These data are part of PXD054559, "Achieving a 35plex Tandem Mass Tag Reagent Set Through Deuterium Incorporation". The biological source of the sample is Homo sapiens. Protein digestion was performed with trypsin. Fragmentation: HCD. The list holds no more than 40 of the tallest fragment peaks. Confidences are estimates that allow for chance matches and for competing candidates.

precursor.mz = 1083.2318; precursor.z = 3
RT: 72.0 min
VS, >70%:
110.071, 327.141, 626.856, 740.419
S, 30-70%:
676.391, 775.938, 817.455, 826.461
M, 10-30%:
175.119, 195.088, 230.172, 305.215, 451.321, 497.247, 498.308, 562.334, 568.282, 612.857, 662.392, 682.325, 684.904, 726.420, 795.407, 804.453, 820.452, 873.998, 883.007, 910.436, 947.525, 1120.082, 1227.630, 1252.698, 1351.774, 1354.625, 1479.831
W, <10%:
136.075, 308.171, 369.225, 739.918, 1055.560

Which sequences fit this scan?
  [TMTpro]-K[TMTpro]EEQEVQATLESEEVDLNAGLHGN | high

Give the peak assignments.
m/z 327.141: y3
m/z 497.247: y5
m/z 568.282: y6
m/z 682.325: y7
m/z 795.407: y8
m/z 910.436: y9
m/z 1354.625: y13
m/z 498.308: b3++
m/z 562.334: b4++
m/z 1252.698: b5
m/z 626.856: b5++
m/z 1351.774: b6
m/z 676.391: b6++
m/z 1479.831: b7
m/z 740.419: b7++
m/z 775.938: b8++
m/z 826.461: b9++
m/z 883.007: b10++
m/z 947.525: b11++
m/z 1055.560: b13++
m/z 1120.082: b14++
m/z 817.455: b9-H2O++
m/z 873.998: b10-H2O++
m/z 195.088: internal-HG
m/z 308.171: internal-GLH
m/z 110.071: imm H
m/z 305.215: whole tag

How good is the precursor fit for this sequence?
Calculated m/z 1083.2240 implies an error of +7.2 ppm.